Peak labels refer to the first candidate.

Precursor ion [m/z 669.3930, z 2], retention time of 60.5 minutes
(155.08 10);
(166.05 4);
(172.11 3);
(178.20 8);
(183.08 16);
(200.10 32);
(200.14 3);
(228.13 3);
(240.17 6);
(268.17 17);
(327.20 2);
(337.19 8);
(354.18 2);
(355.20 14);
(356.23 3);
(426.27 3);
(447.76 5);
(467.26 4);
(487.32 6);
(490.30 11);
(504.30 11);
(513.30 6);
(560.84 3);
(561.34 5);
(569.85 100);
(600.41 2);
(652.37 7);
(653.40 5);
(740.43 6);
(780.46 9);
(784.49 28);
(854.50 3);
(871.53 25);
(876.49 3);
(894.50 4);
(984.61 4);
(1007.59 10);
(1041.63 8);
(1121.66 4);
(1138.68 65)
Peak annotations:
m/z 487.32: y4
m/z 600.41: y5
m/z 784.49: y7
m/z 871.53: y8
m/z 984.61: y9
m/z 1041.63: y10
m/z 1138.68: y11
m/z 569.85: y11^2
m/z 200.10: b2
m/z 354.18: b4
m/z 467.26: b5
m/z 854.50: y8-NH3
m/z 1121.66: y11-NH3
m/z 560.84: y11-H2O^2
m/z 561.34: y11-NH3^2
m/z 183.08: b2-NH3
m/z 172.11: a2
m/z 155.08: int. PG
m/z 200.14: int. NL-CO
m/z 228.13: int. NL
m/z 268.17: int. PGI
m/z 355.20: int. PGIS
m/z 356.23: int. LKN
m/z 426.27: int. PSLK
m/z 653.40: int. PSLKNL
Ranked matches:
1) AQPGISPSLKNLL - very high
Mods: none
Molecular formula: C60H104N16O18
Intensity explained: 79%
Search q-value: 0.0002
Protein's organism: Physcomitrium patens
Neutral mass: 1336.771 Da

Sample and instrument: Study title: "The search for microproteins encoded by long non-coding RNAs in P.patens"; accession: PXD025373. The sample was prepared from Physcomitrium patens. Recorded for this sample: material: gametophore; extract: endogenous peptides. These peptides were analyzed without prior protease digestion. Measured on Q Exactive HF (HCD).